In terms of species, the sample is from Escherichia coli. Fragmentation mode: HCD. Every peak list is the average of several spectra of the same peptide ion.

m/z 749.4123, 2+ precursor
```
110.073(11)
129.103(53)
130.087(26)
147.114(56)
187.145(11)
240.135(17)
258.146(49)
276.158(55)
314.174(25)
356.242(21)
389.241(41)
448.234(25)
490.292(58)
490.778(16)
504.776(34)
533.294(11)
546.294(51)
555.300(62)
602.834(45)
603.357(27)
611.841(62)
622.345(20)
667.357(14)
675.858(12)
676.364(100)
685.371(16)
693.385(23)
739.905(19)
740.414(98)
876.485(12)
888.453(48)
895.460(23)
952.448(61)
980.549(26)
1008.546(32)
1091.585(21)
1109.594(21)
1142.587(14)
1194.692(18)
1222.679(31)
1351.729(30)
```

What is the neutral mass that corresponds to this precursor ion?
1496.810 Da, i.e. (m/z − 1.00728) × 2.

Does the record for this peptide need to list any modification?
Yes, it is modified: oxidation on W7.

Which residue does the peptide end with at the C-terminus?
Lysine (K)

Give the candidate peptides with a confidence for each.
AKRHEAW[Oxidation]ITLEK
Estimated confidence: 99%

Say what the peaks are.
110.073 immonium H, 129.103 y1-H2O, 130.087 y1-NH3, 147.114 y1, 258.146 y2-H2O, 276.158 y2, 356.242 b3, 389.241 y3, 448.234 b7 2+, 490.292 y4, 504.776 b8 2+, 546.294 b9-H2O 2+, 555.300 b9 2+, 602.834 b10-H2O 2+, 611.841 b10 2+, 622.345 b5, 667.357 b11-H2O 2+, 676.364 b11 2+, 693.385 b6, 740.414 prec-H2O 2+, 876.485 y7, 895.460 b7, 980.549 a8, 1008.546 b8, 1091.585 b9-H2O, 1109.594 b9, 1142.587 y9, 1194.692 a10, 1222.679 b10, 1351.729 b11

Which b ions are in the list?
b3, b5, b6, b7, b8, b9, b10 and b11.

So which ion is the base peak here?
The ion at m/z 676.364 is b11 2+, corresponding to the first 11 residues (AKRHEAWITLE), charge 2+.

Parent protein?
Small ribosomal subunit protein bS1 (rpsA, P0AG67), residues 89 to 100.

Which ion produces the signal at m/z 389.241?
That peak, m/z 389.241, is y3: the last 3 residues (LEK), charge 1+.